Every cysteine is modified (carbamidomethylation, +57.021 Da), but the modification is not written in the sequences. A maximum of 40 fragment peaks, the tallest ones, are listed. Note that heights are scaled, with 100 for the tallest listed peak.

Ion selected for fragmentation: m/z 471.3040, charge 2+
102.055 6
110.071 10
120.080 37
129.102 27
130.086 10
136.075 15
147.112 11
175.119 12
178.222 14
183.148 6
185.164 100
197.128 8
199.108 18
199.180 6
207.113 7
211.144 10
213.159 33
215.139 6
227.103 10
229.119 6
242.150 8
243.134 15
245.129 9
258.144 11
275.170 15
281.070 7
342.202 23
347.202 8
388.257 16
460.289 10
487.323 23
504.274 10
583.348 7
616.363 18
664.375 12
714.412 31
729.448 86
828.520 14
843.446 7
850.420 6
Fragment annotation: y1+ 147.112 | y2+ 275.170 | y3+ 388.257 | y4+ 487.323 | y5+ 616.363 | y6+ 729.448 | y7+ 828.520 | b2+ 213.159 | y1-H2O+ 129.102 | y1-NH3+ 130.086 | y2-NH3+ 258.144 | a2+ 185.164 | int LE-CO 215.139 | int EV 229.119 | int LQ 242.150 | int LE 243.134 | int VLE 342.202 | Imm-E 102.055
Interpretation: LVLEVLQK
Est. probability: 99%
Molecular formula: C44H80N10O12
Mass error: -2.4 ppm
Matched intensity: 62%
Cleavages seen: 7 of 7
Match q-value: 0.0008
Protein match: Centromere/kinetochore protein zw10 homolog (ZW10, O43264)
Observed mass: 940.593 Da
Order not shown by the fragments: none

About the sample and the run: Sampled organism(s): Homo sapiens. Experimental condition: material: retinal pigment epithelium, organelle-enriched fraction; clinical group: early AMD (Minnesota Grading System stage 2). The enzyme used for digestion was trypsin. MS/MS acquired on Orbitrap Fusion Lumos.